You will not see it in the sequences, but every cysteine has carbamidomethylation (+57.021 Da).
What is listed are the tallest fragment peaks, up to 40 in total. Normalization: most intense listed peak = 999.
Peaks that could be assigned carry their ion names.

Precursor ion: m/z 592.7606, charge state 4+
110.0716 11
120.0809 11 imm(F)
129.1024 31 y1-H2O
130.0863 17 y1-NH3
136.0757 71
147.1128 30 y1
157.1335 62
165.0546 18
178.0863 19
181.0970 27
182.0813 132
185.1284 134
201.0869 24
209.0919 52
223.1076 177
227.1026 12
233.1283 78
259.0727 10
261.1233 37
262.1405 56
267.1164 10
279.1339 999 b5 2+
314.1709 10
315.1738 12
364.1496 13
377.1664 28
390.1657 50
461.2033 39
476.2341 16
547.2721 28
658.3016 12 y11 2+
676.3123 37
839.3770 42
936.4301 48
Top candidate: ESKDPFDSM(ox)PKGTFNM(ox)DDFK
Confidence: toss-up
Other contenders: GNSSLCAQDVENLRNWM(ox)DDK, long shot
Measured neutral mass: 2367.013 Da

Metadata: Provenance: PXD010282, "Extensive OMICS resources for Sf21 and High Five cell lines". The study covers Spodoptera frugiperda and Trichoplusia ni. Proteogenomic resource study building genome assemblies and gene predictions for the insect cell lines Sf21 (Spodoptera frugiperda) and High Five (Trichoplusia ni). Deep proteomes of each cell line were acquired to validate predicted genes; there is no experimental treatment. Conditions of this sample: strain: Sf21; material: cells; extract: tryptic peptides, high pH reversed-phase prefractionated; method: MaxQuant Andromeda peak list, HCD FTMS. Cleavage enzyme: trypsin. Processing: isotope clusters collapsed and converted to charge 1; other peaks left as measured.